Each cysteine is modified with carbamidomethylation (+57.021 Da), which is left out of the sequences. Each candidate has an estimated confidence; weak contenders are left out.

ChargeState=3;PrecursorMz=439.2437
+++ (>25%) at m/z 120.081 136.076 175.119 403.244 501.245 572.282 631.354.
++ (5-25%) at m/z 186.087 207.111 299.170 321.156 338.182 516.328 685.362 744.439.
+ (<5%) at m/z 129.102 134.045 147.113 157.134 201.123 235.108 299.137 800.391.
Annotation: 175.119 y1 +R | 338.182 y2 +Y | 501.245 y3 +Y | 572.282 y4 +A | 685.362 y5 +L | 800.391 y6 +D | 403.244 b3 +RFV | 516.328 b4 +L | 631.354 b5 +D | 744.439 b6 +L | 321.156 y2-NH3 | 207.111 int. AY-CO | 235.108 int. AY | 120.081 F immonium | 136.076 Y immonium
Match: RFVLDLAYYR
Estimated confidence: confident
Also possible: -
Modifications: none | Calculated mass: 1314.7085 Da | Backbone bonds with an ion: 7 of 9 | Protein: Glycosyl transferase (PP_1786, Q88LZ0) | Residues: 34-43 | Protein's organism: Pseudomonas putida | Neutral mass: 1314.709 Da | Stretches of unproven order: R1-V3

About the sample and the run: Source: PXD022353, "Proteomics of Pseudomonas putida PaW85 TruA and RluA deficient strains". This sample is of Pseudomonas putida KT2440 origin. For digestion, trypsin was used. Mass spectrometer used: LTQ Orbitrap XL.